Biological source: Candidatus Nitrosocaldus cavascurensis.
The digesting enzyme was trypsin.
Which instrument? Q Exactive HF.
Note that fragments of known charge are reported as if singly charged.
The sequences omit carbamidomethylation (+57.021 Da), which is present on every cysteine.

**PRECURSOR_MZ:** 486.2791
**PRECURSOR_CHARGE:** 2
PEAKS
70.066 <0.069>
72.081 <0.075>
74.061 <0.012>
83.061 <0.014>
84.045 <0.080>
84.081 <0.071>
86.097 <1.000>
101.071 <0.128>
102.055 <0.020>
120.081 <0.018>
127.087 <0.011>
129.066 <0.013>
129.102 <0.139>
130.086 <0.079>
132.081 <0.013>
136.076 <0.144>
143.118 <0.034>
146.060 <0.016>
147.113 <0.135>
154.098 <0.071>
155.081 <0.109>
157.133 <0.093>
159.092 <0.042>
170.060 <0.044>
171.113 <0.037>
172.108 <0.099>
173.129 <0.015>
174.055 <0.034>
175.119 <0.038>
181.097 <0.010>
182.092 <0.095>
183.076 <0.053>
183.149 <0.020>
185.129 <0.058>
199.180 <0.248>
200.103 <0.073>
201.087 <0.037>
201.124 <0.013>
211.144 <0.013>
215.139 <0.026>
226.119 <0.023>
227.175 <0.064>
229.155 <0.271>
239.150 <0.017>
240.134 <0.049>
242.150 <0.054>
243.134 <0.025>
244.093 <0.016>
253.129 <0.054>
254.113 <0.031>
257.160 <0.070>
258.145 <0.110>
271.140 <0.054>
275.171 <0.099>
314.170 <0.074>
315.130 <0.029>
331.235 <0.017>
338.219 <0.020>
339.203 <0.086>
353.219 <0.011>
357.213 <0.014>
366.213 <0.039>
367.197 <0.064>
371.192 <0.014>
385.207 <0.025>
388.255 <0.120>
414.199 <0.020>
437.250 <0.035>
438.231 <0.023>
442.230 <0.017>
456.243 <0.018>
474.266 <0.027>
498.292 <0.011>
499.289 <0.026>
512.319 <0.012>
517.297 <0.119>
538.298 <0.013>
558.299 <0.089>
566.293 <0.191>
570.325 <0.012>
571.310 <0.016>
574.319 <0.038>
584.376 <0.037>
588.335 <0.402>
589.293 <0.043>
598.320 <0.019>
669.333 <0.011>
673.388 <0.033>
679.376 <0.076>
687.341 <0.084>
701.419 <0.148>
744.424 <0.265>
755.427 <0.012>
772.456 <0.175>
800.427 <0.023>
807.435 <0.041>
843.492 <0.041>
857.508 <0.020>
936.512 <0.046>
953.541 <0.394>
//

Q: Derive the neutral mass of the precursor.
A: It comes to 970.544 Da, via (m/z − 1.00728) × 2.

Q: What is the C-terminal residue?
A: Lysine, K.

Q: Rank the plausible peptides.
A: QAALAELQK
Estimated probability: 99%

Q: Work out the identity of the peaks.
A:
147.113,y1
275.171,y2
388.255,y3
517.297,y4
588.335,y5
701.419,y6
772.456,y7
843.492,y8
200.103,b2
271.140,b3
129.102,y1-H2O
130.086,y1-NH3
257.160,y2-H2O
258.145,y2-NH3
499.289,y4-H2O
570.325,y5-H2O
571.310,y5-NH3
755.427,y7-NH3
182.092,b2-H2O
183.076,b2-NH3
253.129,b3-H2O
254.113,b3-NH3
366.213,b4-H2O
367.197,b4-NH3
437.250,b5-H2O
438.231,b5-NH3
566.293,b6-H2O
679.376,b7-H2O
807.435,b8-H2O
101.071,a1
172.108,a2
157.133,int(AL-CO)
185.129,int(AL)
201.087,int(AE)
215.139,int(EL-CO)
242.150,int(LQ)
243.134,int(EL)
314.170,int(LAE)
371.192,int(ELQ)
385.207,int(ALAE)
442.230,int(AELQ)
84.045,immonium E-H2O
84.081,immonium K-NH3
86.097,immonium L/I
102.055,immonium E

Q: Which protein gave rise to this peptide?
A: Uncharacterized protein (NCAV_1579, A0A2K5AT13), residues 155 to 163.

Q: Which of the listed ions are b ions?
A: b2 and b3.

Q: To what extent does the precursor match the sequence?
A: The deviation from the calculated m/z of 486.2796 is -1.1 ppm.